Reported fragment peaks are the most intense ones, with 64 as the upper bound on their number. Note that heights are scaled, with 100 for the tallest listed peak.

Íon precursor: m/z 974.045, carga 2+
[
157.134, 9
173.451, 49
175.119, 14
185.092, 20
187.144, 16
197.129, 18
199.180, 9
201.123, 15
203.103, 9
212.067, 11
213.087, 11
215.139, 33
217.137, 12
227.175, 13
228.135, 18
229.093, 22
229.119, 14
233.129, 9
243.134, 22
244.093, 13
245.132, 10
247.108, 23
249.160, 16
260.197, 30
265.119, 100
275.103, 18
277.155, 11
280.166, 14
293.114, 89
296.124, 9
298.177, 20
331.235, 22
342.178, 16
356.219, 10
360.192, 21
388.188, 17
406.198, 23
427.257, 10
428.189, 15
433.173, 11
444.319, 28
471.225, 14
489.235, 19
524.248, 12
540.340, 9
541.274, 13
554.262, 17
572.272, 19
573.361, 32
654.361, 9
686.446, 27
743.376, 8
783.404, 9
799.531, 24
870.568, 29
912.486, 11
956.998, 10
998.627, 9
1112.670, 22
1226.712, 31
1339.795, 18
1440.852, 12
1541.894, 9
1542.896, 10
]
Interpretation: EYLTTLNNQALLELALK (secure, 99%)
PTMs: none; Formula: C88H147N21O28; Share of listed intensity explained: 67%; Bond coverage: 14 of 16; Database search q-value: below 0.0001; Protein: tRNA dimethylallyltransferase (miaA, Q8R5Z6); Protein positions: 124-140; Order taken from the database: E1-Y2, L16-K17
Labelled peaks:
260.197: y2
331.235: y3
444.319: y4
573.361: y5
686.446: y6
799.531: y7
870.568: y8
998.627: y9
1112.670: y10
1226.712: y11
1339.795: y12
1440.852: y13
1541.894: y14
293.114: b2
406.198: b3
275.103: b2-H2O
388.188: b3-H2O
489.235: b4-H2O
265.119: a2
185.092: internal TT-H2O
187.144: internal LT-CO
197.129: internal LT-H2O
199.180: internal LL-CO
203.103: internal TT
215.139: internal LT
227.175: internal LL
228.135: internal LN
229.093: internal NN
243.134: internal LE
249.160: internal YL-CO
277.155: internal YL
342.178: internal LNN
356.219: internal LLE
427.257: internal ALLE
428.189: internal NNQA
1542.896: y14 iso1

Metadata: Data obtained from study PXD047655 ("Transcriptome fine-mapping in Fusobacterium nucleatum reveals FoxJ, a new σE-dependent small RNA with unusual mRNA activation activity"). Sample source (organism): Fusobacterium nucleatum subsp. nucleatum ATCC 23726. Enzyme: trypsin. Data were collected with HCD fragmentation on Orbitrap Fusion.